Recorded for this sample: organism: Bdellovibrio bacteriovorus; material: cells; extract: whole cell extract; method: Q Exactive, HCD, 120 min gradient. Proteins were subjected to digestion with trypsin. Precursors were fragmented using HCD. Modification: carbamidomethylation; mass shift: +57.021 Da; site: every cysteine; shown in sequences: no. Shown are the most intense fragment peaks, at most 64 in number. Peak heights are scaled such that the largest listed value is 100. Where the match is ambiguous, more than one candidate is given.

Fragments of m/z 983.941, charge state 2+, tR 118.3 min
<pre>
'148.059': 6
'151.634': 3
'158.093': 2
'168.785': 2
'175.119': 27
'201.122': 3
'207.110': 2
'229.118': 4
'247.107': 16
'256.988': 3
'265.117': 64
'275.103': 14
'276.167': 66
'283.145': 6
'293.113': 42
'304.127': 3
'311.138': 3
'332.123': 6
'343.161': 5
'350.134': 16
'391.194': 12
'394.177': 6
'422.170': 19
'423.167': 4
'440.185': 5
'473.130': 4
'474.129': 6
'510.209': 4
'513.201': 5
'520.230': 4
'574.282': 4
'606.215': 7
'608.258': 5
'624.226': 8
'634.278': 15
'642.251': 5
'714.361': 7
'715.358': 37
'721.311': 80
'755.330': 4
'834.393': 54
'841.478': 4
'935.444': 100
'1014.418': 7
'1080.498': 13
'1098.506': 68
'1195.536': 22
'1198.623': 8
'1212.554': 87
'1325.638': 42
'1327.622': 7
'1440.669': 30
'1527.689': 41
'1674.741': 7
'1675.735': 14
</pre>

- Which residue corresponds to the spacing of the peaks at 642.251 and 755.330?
  The step is 113.079; leucine or isoleucine (L/I) has residue mass 113.084 and matches it.

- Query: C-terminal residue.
  The residue is arginine (R).

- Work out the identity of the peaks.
  935.444 = y8, 1212.554 = y10, 721.311 = y6, 1098.506 = y9, 276.167 = y2, 265.117 = a2, 834.393 = y7, 293.113 = b2, 1325.638 = y11, 1527.689 = y13, 1440.669 = y12, 175.119 = y1, 1195.536 = y10-NH3, 422.170 = b3-H2O, 350.134 = internal FSD, 634.278 = y5, 1675.735 = y14+i, 275.103 = b2-H2O, 1080.498 = y9-H2O, 391.194 = y3, 624.226 = b5-H2O, 1674.741 = y14, 1014.418 = b8-H2O, 332.123 = internal FSD-H2O, 283.145 = internal YF-CO, 513.201 = internal YFSD, 343.161 = internal DLN, 642.251 = b5, 440.185 = b3, 520.230 = y4, 755.330 = b6, 229.118 = internal DL, 311.138 = internal YF, 201.122 = internal LS, 158.093 = y1-NH3

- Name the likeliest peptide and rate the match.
  EYFSDLNYTLSNEDTR - near certain, 99%

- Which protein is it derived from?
  Transferase (AZI85_07915, A0A150WGL2, Bdellovibrio bacteriovorus), residues 4 to 19 (not unique: other genes encoding it, 2).

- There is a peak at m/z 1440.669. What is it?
  Peak m/z 1440.669 -> y12: the last 12 residues (DLNYTLSNEDTR), charge 1+.